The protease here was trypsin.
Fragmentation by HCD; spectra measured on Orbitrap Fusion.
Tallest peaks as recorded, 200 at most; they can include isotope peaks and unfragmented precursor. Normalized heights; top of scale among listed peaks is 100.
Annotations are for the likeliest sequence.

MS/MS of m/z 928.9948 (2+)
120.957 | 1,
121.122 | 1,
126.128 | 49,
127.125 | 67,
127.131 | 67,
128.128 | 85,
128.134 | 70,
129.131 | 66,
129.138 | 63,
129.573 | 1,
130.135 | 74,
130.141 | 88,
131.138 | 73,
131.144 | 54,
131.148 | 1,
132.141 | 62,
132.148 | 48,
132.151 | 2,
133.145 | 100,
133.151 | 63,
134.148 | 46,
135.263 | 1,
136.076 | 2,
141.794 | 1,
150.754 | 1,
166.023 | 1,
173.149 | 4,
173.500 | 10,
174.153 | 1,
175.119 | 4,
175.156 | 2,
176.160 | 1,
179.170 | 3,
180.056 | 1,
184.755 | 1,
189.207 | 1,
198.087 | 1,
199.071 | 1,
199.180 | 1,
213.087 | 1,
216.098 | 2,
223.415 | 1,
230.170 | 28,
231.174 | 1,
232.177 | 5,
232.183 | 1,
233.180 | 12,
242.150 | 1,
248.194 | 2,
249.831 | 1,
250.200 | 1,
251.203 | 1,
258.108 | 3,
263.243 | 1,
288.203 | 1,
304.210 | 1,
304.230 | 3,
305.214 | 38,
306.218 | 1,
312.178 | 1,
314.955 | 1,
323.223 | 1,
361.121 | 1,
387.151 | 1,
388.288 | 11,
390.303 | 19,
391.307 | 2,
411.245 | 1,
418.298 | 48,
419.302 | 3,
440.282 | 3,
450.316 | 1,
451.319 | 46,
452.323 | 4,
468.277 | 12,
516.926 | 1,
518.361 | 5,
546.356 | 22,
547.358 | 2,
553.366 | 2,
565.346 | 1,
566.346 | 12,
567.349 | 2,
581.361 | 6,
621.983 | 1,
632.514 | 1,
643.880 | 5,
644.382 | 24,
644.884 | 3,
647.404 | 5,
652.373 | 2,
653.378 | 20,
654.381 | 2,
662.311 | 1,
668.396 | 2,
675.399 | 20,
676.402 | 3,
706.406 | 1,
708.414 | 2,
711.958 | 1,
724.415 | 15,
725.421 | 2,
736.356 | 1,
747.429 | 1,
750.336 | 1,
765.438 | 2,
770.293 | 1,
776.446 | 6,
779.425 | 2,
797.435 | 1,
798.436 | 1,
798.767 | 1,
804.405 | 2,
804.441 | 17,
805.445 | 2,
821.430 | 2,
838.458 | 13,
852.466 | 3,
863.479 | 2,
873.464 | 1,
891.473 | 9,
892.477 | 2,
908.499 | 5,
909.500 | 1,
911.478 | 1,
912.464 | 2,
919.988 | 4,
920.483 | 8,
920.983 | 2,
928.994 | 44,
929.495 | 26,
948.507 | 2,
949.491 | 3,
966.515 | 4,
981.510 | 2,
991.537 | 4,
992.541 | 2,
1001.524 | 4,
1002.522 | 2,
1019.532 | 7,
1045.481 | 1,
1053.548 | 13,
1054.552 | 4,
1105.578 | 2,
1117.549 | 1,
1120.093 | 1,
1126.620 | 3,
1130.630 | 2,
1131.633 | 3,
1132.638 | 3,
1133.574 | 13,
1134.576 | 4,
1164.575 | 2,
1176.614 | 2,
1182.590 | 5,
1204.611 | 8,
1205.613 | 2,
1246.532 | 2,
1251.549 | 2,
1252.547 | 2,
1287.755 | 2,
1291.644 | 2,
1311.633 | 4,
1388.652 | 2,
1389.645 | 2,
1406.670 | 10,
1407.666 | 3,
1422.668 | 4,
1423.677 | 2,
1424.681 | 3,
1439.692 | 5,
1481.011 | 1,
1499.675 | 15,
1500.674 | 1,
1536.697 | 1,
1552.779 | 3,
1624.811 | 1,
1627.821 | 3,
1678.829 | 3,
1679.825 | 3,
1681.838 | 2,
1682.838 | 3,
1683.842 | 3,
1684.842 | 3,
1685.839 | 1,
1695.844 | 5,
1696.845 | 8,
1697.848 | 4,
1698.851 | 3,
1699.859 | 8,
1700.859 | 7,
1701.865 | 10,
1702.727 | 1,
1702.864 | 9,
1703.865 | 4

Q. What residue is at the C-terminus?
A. K, lysine.

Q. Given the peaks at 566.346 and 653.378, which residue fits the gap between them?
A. With a residue mass of 87.032, serine (S) matches the gap of 87.032.

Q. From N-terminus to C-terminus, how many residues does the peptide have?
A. It has 11 residues.

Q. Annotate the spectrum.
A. 126.13 (reporter); 127.13 (reporter); 127.13 (reporter); 128.13 (reporter); 128.13 (reporter); 129.13 (reporter); 129.14 (reporter); 130.14 (reporter); 130.14 (reporter); 131.14 (reporter); 131.14 (reporter); 131.15 (reporter); 132.14 (reporter); 132.15 (reporter); 132.15 (reporter); 133.15 (reporter); 133.15 (reporter); 134.15 (reporter); 198.09 (int SQ-H2O); 216.10 (int SQ); 258.11 (int QE); 305.21 (tag ion); 306.22 (tag ion isotope); 387.15 (int QEE); 390.30 (a1); 391.31 (a1 isotope); 418.30 (b1); 419.30 (b1 isotope); 451.32 (y1); 452.32 (y1 isotope); 518.36 (a2); 546.36 (b2); 547.36 (b2 isotope); 566.35 (y2); 567.35 (y2 isotope); 647.40 (a3); 653.38 (y3); 654.38 (y3 isotope); 675.40 (b3); 676.40 (b3 isotope); 706.41 (y4-H2O); 724.42 (y4); 725.42 (y4 isotope); 776.45 (a4); 804.44 (b4); 805.45 (b4 isotope); 821.43 (y5-NH3); 838.46 (y5); 863.48 (a5); 873.46 (b5-H2O); 891.47 (b5); 892.48 (b5 isotope); 919.99 (precursor-H2O++); 920.48 (precursor-NH3++); 920.98 (precursor-NH3++ isotope); 928.99 (precursor++); 929.50 (precursor++ isotope); 948.51 (y6-H2O); 949.49 (y6-NH3); 966.52 (y6); 991.54 (a6); 992.54 (a6 isotope); 1001.52 (b6-H2O); 1002.52 (b6-H2O isotope); 1019.53 (b6); 1053.55 (y7); 1054.55 (y7 isotope); 1105.58 (a7); 1133.57 (b7); 1134.58 (b7 isotope); 1164.58 (y8-H2O); 1176.61 (a8); 1182.59 (y8); 1204.61 (b8); 1205.61 (b8 isotope); 1291.64 (b9); 1311.63 (y9); 1388.65 (b10-H2O); 1389.65 (b10-NH3); 1406.67 (b10); 1407.67 (b10 isotope); 1422.67 (y10-NH3); 1423.68 (y10-NH3 isotope); 1424.68 (y10-NH3 2nd isotope); 1439.69 (y10)

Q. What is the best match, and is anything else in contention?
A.
#1 (+304.21)-LQEESQNASDK(+304.21) | 99%

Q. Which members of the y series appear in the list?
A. y1, y2, y3, y4, y5, y6, y7, y8, y9 and y10.

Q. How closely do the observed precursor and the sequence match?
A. Using the theoretical m/z of 928.9959, one obtains an error of -1.2 ppm.